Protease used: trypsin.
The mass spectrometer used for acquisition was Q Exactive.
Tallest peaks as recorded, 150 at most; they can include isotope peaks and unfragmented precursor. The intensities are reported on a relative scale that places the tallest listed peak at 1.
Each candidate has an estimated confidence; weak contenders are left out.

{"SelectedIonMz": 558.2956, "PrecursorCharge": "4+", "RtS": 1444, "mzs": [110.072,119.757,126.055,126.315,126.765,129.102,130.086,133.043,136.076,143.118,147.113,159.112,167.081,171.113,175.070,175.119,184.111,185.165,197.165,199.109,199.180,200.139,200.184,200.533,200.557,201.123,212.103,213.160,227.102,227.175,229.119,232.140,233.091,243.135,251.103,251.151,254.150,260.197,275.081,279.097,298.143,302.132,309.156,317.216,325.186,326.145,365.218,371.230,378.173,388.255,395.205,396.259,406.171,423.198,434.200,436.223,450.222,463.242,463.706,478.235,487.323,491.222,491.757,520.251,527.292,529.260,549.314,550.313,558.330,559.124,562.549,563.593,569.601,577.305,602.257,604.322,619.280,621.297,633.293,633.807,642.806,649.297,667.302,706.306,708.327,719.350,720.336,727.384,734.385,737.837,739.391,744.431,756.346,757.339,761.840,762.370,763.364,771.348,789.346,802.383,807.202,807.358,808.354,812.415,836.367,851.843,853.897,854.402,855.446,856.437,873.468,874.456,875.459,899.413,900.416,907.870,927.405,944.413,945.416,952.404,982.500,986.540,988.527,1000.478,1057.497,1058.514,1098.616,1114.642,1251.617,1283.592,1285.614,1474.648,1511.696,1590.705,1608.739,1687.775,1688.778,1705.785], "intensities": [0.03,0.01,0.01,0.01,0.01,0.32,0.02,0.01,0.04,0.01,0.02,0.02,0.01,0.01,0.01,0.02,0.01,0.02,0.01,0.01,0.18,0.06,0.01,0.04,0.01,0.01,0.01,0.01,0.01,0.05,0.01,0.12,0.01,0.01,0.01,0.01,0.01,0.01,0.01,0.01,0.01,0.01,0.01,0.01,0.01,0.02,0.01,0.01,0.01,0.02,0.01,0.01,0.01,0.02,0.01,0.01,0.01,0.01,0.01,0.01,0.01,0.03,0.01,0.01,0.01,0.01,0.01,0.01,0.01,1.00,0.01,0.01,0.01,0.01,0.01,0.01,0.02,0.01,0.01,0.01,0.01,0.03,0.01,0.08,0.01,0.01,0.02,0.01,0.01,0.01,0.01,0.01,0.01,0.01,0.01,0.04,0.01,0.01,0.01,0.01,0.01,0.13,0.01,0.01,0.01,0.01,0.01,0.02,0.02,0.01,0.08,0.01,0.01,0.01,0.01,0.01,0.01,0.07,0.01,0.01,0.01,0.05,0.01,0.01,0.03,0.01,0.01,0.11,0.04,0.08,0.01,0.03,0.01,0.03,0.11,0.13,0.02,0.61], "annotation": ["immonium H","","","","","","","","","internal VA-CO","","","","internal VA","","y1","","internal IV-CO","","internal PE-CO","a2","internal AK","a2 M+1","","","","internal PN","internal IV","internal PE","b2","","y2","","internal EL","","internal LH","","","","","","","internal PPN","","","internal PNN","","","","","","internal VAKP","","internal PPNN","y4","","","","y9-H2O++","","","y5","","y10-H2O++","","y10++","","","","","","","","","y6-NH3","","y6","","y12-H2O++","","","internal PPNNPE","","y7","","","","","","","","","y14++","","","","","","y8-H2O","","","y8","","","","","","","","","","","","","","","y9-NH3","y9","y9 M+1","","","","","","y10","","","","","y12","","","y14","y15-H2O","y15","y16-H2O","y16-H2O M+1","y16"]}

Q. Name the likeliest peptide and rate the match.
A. IIVAKPPNNPELHTSQGSDGR
Match confidence: 0.99

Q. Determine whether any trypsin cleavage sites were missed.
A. None.